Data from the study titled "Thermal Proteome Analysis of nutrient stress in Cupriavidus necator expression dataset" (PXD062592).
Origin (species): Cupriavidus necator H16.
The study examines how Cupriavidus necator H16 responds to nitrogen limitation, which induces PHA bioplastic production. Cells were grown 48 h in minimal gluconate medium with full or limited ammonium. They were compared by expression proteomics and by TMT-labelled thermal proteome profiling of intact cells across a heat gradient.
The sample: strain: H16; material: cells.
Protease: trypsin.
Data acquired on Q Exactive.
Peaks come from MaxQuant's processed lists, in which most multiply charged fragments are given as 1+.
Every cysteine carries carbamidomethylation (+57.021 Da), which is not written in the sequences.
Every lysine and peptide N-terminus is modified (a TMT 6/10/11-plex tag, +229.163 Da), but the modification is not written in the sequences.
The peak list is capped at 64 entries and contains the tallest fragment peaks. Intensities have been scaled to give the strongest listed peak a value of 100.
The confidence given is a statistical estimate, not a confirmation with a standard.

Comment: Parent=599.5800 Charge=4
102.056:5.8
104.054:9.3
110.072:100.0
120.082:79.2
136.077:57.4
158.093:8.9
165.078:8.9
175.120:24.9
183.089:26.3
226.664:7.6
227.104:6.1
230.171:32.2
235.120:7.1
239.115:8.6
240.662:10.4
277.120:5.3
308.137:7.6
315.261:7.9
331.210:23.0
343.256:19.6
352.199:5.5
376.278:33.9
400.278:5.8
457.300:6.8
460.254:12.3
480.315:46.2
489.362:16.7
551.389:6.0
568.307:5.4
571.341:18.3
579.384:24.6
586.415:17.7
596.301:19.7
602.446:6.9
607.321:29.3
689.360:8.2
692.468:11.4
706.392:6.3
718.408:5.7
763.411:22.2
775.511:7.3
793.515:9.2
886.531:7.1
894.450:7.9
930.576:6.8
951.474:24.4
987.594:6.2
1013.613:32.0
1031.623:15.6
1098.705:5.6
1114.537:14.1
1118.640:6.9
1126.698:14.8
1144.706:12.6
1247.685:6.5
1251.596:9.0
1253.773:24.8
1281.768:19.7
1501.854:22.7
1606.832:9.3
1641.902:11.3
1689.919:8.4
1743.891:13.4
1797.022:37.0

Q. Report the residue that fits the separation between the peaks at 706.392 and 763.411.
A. The gap is 57.019, which matches glycine (G), residue mass 57.021.

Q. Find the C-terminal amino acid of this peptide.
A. Arginine (R).

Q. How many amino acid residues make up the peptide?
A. Peptide length = 19 residues.

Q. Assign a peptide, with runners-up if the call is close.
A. IHVLTHTLHYGMGVFEGVR
P(correct): 99%

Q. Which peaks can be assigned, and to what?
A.
- immonium E, 102.056
- immonium M, 104.054
- immonium H, 110.072
- immonium F, 120.082
- immonium Y, 136.077
- y1-NH3, 158.093
- y1, 175.120
- whole tag, 230.171
- int TH, 239.115
- b2(2+), 240.662
- int FE, 277.120
- a1, 315.261
- y3, 331.210
- b1, 343.256
- int LTH, 352.199
- y4, 460.254
- b2, 480.315
- a3, 551.389
- b3, 579.384
- y5, 607.321
- y6-NH3, 689.360
- b4, 692.468
- y6, 706.392
- y7, 763.411
- b5-H2O, 775.511
- b5, 793.515
- y8, 894.450
- b6, 930.576
- y9, 951.474
- b7-H2O, 1013.613
- b7, 1031.623
- y10, 1114.537
- b8-H2O, 1126.698
- b8, 1144.706
- y11, 1251.596
- a9, 1253.773
- b9, 1281.768
- b11, 1501.854
- b13, 1689.919

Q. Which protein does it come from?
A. Branched-chain-amino-acid aminotransferase (ilvE, Q0KE61), residues 24 to 42.